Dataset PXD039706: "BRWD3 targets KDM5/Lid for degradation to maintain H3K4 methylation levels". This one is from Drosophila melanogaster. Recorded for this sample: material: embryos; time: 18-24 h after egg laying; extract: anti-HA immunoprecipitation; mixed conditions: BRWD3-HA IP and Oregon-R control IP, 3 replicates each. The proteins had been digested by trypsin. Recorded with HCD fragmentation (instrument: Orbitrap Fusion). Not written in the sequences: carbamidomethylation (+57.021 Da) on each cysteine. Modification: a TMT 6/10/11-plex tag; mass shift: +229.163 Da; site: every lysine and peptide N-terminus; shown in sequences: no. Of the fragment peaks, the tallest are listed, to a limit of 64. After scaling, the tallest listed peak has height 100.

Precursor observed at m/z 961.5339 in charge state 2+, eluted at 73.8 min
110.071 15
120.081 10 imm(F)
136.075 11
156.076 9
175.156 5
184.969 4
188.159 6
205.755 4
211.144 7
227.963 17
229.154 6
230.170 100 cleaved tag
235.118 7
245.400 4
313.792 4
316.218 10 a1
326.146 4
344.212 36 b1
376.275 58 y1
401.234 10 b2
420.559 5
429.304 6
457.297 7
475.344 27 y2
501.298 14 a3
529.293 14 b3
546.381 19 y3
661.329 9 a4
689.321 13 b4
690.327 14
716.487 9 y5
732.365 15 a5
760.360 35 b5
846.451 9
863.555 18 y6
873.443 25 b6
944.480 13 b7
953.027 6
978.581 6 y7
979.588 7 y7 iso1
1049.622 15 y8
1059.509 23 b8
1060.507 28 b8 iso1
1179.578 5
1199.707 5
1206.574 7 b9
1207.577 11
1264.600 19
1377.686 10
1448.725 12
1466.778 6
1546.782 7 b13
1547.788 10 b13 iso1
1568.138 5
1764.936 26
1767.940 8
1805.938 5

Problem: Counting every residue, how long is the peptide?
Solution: 14 residues in total.

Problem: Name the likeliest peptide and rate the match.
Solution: NGQCAIADFGLAVK, very high, 99%

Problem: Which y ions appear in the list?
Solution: y1, y2, y3, y5, y6, y7 and y8.

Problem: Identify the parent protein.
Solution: receptor protein serine/threonine kinase (tkv-RC, C7LA64), residues 405 to 418 (shared; other genes: 2).

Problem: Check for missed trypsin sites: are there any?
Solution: None.

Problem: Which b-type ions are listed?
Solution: b1, b2, b3, b4, b5, b6, b7, b8, b9 and b13.